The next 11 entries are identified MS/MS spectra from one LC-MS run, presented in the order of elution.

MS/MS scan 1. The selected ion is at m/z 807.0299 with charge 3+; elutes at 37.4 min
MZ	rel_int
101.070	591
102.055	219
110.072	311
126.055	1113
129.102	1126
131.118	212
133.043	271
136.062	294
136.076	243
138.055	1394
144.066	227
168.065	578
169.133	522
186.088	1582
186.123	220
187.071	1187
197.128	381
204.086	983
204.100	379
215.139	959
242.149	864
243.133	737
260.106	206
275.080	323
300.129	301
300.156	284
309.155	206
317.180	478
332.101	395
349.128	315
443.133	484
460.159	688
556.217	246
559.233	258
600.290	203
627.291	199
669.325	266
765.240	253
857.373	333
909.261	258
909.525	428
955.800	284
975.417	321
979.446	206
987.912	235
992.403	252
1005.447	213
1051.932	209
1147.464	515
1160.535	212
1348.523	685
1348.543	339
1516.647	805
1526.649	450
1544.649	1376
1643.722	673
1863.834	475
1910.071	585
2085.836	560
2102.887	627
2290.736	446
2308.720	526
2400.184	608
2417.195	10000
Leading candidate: LEGGKDSC[+57.0215]QGDSGGPVVC[+57.0215]NGQLQG (90%)
Mods: carbamidomethylation on C8 and carbamidomethylation on C18; Molecular formula: C95H155N31O39S2; Share of listed intensity explained: 34%; Bonds covered: 11 of 23
Annotation: 186.088 (y2-H2O), 1544.649 (b16), 187.071 (y2-NH3), 215.139 (a2), 243.133 (b2), 460.159 (internal C[+57.0215]NGQ), 1643.722 (b17), 2102.887 (b21), 101.070 (imm Q), 2085.836 (b21-NH3), 1147.464 (b11), 317.180 (y3), 1526.649 (b16-H2O), 332.101 (internal C[+57.0215]NG), 204.100 (y2), 1348.543 (b14), 975.417 (b9), 300.129 (internal NGQ), 300.156 (b3), 133.043 (imm C(cam)), 669.325 (b7-H2O), 987.912 (b20++), 102.055 (imm E), 1051.932 (b21++), 600.290 (b6), 627.291 (internal PVVC[+57.0215]NG)

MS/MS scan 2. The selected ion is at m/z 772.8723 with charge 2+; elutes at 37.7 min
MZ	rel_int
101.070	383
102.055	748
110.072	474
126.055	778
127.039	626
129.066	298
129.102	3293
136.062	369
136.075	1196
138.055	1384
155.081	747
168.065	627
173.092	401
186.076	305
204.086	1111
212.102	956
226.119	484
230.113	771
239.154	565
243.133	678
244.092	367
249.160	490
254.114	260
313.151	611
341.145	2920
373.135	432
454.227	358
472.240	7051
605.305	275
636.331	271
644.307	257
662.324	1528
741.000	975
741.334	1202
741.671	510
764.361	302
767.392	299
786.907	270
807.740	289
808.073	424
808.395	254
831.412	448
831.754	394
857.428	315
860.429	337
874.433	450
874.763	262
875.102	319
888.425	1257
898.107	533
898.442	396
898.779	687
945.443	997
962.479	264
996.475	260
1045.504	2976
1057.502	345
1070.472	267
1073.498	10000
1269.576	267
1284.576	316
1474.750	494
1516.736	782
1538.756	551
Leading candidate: YLNRDPEGQPGGEL (90%)
Mods: none; Molecular formula: C66H101N19O24; Share of listed intensity explained: 58%; Bonds covered: 4 of 13
Annotation: 1073.498 (b9), 472.240 (y5), 1045.504 (a9), 341.145 (internal PGGE), 662.324 (b5), 888.425 (b7), 136.075 (imm Y), 945.443 (b8), 212.102 (internal PGG), 102.055 (imm E), 155.081 (internal PG), 243.133 (y2-H2O), 249.160 (a2), 226.119 (internal QP), 101.070 (imm Q), 244.092 (internal GGE), 454.227 (y5-H2O), 860.429 (a7), 764.361 (parent-NH3++), 644.307 (b5-H2O)

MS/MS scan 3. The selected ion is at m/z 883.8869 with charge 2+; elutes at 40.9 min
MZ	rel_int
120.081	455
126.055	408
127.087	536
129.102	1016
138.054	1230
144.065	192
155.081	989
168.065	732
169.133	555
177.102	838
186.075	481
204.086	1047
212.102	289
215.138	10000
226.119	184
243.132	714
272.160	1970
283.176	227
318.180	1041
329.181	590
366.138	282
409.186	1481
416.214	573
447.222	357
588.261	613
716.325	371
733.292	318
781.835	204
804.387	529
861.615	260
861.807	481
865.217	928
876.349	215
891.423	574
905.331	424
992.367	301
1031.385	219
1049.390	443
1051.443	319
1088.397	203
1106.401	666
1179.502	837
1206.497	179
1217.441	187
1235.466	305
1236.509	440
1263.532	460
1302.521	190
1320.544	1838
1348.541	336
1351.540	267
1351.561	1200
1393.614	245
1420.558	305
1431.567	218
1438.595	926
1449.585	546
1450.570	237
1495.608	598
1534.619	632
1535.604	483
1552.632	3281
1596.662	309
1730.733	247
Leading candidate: GFLEGGKDSC[+57.0215]QGDSGGPV (99%)
Mods: carbamidomethylation on C10; Molecular formula: C72H111N21O29S; Share of listed intensity explained: 69%; Bonds covered: 13 of 17
Annotation: 215.138 (y2), 1552.632 (b16), 272.160 (y3), 1320.544 (y14), 1351.561 (b13), 318.180 (b3), 155.081 (internal GP), 1438.595 (b14), 177.102 (a2), 1179.502 (b11), 243.132 (internal LE), 1534.619 (b16-H2O), 588.261 (y7), 1495.608 (b15), 329.181 (y4), 891.423 (b9), 416.214 (y5), 1449.585 (y15), 127.087 (internal GP-CO), 804.387 (b8), 1535.604 (b16-NH3), 1263.532 (y13), 120.081 (imm F), 716.325 (y8), 447.222 (b4), 1051.443 (b10), 1420.558 (b14-H2O), 212.102 (internal GGP), 1431.567 (y15-H2O), 876.349 (y9), 781.835 (y16++), 1302.521 (y14-H2O), 1206.497 (y12)

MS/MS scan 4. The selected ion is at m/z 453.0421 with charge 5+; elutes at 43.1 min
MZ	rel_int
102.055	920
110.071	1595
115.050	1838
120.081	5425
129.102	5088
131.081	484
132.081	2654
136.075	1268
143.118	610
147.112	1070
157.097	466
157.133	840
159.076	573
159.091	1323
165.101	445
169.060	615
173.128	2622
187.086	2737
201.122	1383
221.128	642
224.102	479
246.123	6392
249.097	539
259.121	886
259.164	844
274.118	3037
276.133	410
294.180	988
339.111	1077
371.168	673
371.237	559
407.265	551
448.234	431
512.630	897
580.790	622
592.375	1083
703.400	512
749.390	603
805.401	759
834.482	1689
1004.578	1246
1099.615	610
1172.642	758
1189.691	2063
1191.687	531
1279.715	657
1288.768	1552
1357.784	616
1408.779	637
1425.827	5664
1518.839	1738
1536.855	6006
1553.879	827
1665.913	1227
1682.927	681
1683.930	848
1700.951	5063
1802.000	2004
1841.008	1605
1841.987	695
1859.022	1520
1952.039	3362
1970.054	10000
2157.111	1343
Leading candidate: SWEGTFQHVGKAVNQGKIFK (99%)
Mods: none; Molecular formula: C104H157N29O28; Share of listed intensity explained: 67%; Bonds covered: 14 of 19
Annotation: 1970.054 (y18-H2O), 246.123 (a2), 1536.855 (y14-NH3), 1425.827 (y13), 120.081 (imm F), 129.102 (y1-H2O), 1700.951 (y15), 274.118 (b2), 1189.691 (y11), 1802.000 (y16), 834.482 (y7), 1841.008 (y17-H2O), 110.071 (imm H), 1288.768 (y12), 1859.022 (y17), 2157.111 (y19-NH3), 159.091 (imm W), 1004.578 (y9), 592.375 (y5), 147.112 (y1), 294.180 (y2), 102.055 (imm E), 1683.930 (y15-NH3), 1553.879 (y14), 1841.987 (y17-NH3), 159.076 (internal GT), 407.265 (y3), 131.081 (internal GT-CO), 157.097 (internal VG), 276.133 (internal FQ)

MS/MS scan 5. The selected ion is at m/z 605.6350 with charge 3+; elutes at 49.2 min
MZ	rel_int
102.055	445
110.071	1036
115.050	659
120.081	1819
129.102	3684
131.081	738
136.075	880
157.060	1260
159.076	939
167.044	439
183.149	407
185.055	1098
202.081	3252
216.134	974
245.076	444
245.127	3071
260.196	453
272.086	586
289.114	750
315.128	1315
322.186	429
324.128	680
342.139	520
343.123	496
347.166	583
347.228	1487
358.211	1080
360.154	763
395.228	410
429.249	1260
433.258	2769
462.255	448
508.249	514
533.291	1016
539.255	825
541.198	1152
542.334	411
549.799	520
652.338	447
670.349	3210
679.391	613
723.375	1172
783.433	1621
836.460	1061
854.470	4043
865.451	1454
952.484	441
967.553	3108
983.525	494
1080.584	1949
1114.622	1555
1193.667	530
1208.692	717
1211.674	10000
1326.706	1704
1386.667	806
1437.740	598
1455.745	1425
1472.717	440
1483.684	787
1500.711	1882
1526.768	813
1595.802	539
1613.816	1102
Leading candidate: SNSAEDPFIAIHADSKL (99%)
Mods: none; Molecular formula: C79H123N21O28; Share of listed intensity explained: 69%; Bonds covered: 14 of 16
Annotation: 1211.674 (y11), 854.470 (y8), 202.081 (b2), 670.349 (y6), 967.553 (y9), 245.127 (internal PF), 120.081 (imm F), 1326.706 (y12), 783.433 (y7), 1114.622 (y10), 347.228 (y3), 1455.745 (y13), 429.249 (internal PFIA), 1613.816 (y15), 185.055 (b2-NH3), 358.211 (internal PFI), 836.460 (y8-H2O), 110.071 (imm H), 533.291 (y5), 216.134 (internal SK), 159.076 (internal SA), 1526.768 (y14), 360.154 (b4), 289.114 (b3), 131.081 (internal SA-CO), 324.128 (internal HAD), 679.391 (internal PFIAIH), 1437.740 (y13-H2O), 272.086 (b3-NH3), 1595.802 (y15-H2O), 1193.667 (y11-H2O), 342.139 (b4-H2O), 343.123 (b4-NH3), 260.196 (y2), 462.255 (y4), 652.338 (y6-H2O), 102.055 (imm E), 245.076 (internal ED), 322.186 (internal AIH), 542.334 (internal PFIAI)

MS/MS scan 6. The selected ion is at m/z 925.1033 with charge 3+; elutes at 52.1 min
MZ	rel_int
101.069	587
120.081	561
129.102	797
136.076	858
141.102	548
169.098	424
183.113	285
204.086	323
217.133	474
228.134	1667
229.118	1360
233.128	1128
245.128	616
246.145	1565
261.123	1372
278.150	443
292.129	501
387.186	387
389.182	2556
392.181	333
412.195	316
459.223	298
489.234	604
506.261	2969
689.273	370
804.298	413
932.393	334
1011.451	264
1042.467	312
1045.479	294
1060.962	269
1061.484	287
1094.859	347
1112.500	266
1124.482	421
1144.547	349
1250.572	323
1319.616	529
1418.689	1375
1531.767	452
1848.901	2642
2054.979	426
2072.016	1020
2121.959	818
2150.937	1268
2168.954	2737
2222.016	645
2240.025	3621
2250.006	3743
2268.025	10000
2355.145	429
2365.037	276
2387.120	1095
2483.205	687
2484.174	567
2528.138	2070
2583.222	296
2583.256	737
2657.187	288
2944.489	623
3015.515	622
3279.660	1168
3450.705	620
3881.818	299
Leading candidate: FPVDDDDKIVGGYTC[+57.0215]RENSVPYQV (90%)
Mods: carbamidomethylation on C15; Molecular formula: C121H181N31O42S; Share of listed intensity explained: 68%; Bonds covered: 11 of 23
Annotation: 2268.025 (b20), 2250.006 (b20-H2O), 2240.025 (a20), 506.261 (y4), 2168.954 (b19), 389.182 (internal PYQ), 2528.138 (b22), 228.134 (y2-H2O), 246.145 (y2), 261.123 (internal PY), 229.118 (y2-NH3), 2150.937 (b19-H2O), 233.128 (internal PY-CO), 136.076 (imm Y), 245.128 (b2), 489.234 (y4-NH3), 101.069 (imm Q), 120.081 (imm F), 1319.616 (b23-H2O++), 292.129 (internal YQ), 217.133 (a2), 804.298 (b7), 689.273 (b6), 1144.547 (b10), 932.393 (b8), 392.181 (y3-NH3), 459.223 (b4), 1045.479 (b9), 2365.037 (b21)

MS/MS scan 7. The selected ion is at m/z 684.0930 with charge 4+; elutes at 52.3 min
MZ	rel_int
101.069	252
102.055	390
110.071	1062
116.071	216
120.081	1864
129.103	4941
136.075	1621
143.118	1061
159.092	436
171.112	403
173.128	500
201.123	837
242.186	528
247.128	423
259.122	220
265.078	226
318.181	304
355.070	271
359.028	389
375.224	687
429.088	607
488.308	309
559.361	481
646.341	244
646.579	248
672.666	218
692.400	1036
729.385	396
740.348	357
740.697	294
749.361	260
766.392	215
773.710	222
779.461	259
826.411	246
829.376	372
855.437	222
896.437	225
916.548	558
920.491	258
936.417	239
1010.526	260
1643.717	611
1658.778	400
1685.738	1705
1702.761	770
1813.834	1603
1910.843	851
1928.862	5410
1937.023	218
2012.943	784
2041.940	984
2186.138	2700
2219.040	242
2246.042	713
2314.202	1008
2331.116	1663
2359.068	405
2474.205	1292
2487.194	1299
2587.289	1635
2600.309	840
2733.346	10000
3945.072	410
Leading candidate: GLNMC[+57.0215]RQC[+57.0215]FRQYAKDIGFIKLD (90%)
Mods: carbamidomethylation on C5 and carbamidomethylation on C8; Molecular formula: C119H189N35O33S3; Share of listed intensity explained: 53%; Bonds covered: 9 of 21
Annotation: 2733.346 (parent), 1928.862 (b15), 120.081 (imm F), 1685.738 (b13), 136.075 (imm Y), 1813.834 (b14), 2487.194 (b20), 143.118 (a2), 692.400 (y6), 2041.940 (b16), 1910.843 (b15-H2O), 2600.309 (b21), 2246.042 (b18), 375.224 (y3), 247.128 (y2), 171.112 (b2), 488.308 (y4), 318.181 (internal IGF), 749.361 (b18+++), 920.491 (y8)

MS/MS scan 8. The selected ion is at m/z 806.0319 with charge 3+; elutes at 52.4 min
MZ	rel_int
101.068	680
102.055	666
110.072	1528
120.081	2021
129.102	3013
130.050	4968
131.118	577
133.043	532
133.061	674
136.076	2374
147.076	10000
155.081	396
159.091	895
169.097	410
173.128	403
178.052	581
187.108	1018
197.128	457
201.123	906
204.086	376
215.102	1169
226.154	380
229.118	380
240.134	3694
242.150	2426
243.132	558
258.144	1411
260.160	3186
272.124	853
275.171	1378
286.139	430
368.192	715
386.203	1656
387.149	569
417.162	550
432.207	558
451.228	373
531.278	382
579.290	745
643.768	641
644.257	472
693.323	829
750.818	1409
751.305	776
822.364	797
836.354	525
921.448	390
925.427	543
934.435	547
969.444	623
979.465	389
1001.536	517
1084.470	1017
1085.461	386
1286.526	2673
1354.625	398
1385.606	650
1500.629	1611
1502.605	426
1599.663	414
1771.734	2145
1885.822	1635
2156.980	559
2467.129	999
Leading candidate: GSLQPGTSHVNEFDSDVDVGDLQ (90%)
Mods: none; Molecular formula: C101H154N28O41; Share of listed intensity explained: 58%; Bonds covered: 8 of 22
Annotation: 147.076 (y1), 130.050 (y1-NH3), 240.134 (b3-H2O), 260.160 (y2), 242.150 (y2-H2O), 120.081 (imm F), 386.203 (b4), 1885.822 (b18), 110.072 (imm H), 258.144 (b3), 215.102 (internal DV), 187.108 (internal DV-CO), 201.123 (internal SL), 272.124 (internal DVG), 579.290 (internal PGTSHV), 368.192 (b4-H2O), 102.055 (imm E), 387.149 (internal DVGD), 243.132 (y2-NH3), 432.207 (y4), 417.162 (internal DSDV), 836.354 (b16++), 286.139 (internal GDL), 173.128 (internal SL-CO), 1354.625 (b13), 155.081 (internal PG), 531.278 (y5), 229.118 (internal DL)

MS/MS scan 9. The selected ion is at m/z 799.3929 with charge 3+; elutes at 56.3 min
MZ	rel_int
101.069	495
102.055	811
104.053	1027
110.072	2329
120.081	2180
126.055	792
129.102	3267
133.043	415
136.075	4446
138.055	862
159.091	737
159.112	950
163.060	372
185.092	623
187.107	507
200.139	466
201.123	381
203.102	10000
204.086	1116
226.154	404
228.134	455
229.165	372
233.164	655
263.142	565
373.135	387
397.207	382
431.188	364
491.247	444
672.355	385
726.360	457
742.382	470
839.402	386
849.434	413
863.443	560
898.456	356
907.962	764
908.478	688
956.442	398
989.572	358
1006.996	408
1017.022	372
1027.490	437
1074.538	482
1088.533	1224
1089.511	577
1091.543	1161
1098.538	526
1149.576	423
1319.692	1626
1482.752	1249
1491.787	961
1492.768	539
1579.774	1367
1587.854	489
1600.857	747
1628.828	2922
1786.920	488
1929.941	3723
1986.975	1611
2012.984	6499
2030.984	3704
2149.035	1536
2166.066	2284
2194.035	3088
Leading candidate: FISGRSGSAIDSISLHWDTYPS (90%)
Mods: none; Molecular formula: C107H158N28O35; Share of listed intensity explained: 61%; Bonds covered: 8 of 21
Annotation: 203.102 (y2), 2012.984 (b19-H2O), 136.075 (imm Y), 1929.941 (b18), 2030.984 (b19), 2194.035 (b20), 1628.828 (b16), 110.072 (imm H), 2166.066 (a20), 120.081 (imm F), 1088.533 (b20-H2O++), 1091.543 (b11), 1491.787 (b15), 907.962 (b17++), 159.091 (imm W), 233.164 (a2), 185.092 (y2-H2O), 863.443 (b9), 1006.996 (b19-H2O++), 201.123 (internal IS)

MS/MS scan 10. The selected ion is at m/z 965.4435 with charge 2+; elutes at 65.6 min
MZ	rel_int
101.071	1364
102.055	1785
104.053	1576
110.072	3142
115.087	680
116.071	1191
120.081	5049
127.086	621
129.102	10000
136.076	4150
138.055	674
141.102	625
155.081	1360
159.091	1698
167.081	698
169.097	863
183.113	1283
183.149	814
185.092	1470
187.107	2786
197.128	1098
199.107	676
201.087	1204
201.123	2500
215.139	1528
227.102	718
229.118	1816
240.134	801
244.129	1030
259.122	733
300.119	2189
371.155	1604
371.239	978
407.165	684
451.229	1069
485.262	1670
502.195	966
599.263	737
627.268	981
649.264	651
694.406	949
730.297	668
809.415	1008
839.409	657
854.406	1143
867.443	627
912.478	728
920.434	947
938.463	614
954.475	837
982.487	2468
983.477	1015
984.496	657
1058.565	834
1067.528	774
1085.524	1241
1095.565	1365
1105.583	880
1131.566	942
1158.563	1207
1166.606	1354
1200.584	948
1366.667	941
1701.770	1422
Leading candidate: LDPSDAMFVDVIHTDSAP (90%)
Mods: none; Molecular formula: C84H128N20O30S; Share of listed intensity explained: 33%; Bonds covered: 7 of 17
Annotation: 120.081 (imm F), 110.072 (imm H), 187.107 (y2), 201.123 (a2), 300.119 (internal DPS), 229.118 (b2), 371.155 (y4-H2O), 104.053 (imm M), 1701.770 (y16), 116.071 (y1), 627.268 (y6), 502.195 (internal PSDAM), 1200.584 (y11), 169.097 (y2-H2O), 599.263 (b6), 730.297 (b7), 839.409 (y8), 649.264 (internal PSDAMF)

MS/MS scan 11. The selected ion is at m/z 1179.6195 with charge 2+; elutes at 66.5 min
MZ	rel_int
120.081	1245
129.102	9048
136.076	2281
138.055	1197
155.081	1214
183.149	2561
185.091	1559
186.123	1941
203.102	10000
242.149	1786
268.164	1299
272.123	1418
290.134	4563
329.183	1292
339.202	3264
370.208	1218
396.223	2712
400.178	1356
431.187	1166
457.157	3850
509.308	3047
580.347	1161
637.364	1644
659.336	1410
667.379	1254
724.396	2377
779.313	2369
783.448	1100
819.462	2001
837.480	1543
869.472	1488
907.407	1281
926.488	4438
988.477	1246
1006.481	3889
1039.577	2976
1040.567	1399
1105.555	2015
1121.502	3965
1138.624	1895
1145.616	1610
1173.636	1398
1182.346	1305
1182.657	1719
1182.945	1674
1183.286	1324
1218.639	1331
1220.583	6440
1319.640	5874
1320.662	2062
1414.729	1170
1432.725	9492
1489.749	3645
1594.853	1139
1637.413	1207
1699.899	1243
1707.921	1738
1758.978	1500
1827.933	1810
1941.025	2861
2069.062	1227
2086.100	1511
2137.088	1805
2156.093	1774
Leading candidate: DVGSYQEKVDVVLGPIQLQSPS (90%)
Mods: none; Molecular formula: C104H168N26O36; Share of listed intensity explained: 62%; Bonds covered: 14 of 21
Annotation: 203.102 (y2), 1432.725 (b13), 1220.583 (b11), 1319.640 (b12), 290.134 (y3), 926.488 (y9), 1121.502 (b10), 1006.481 (b9), 1489.749 (b14), 339.202 (internal PIQ), 1039.577 (y10), 1941.025 (b18), 396.223 (internal GPIQ), 779.313 (b7), 136.076 (imm Y), 1827.933 (b17), 242.149 (internal IQ), 2156.093 (b20), 185.091 (y2-H2O), 869.472 (y8), 272.123 (b3), 659.336 (y6), 400.178 (y4-H2O), 268.164 (internal LGP), 329.183 (internal LQS), 907.407 (b8), 667.379 (internal PIQLQS), 988.477 (b9-H2O), 1699.899 (b16), 2069.062 (b19), 370.208 (internal QLQ), 155.081 (internal GP), 1414.729 (b13-H2O), 580.347 (internal PIQLQ)

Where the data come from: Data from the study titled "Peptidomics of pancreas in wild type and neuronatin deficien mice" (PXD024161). The sample material stems from Mus musculus. Pancreas biopsies (~20 mg) homogenised in 6 M guanidine HCl, acetonitrile precipitation, HLB solid phase extraction, reduction and alkylation; nano LC on Ultimate 3000 with Q Exactive Plus Orbitrap, identification with Peaks against mouse SwissProt. Experimental condition: material: pancreas; extract: peptides, guanidine HCl extraction and solid phase extraction, reduced and alkylated. The peptides were not produced by a protease digestion step.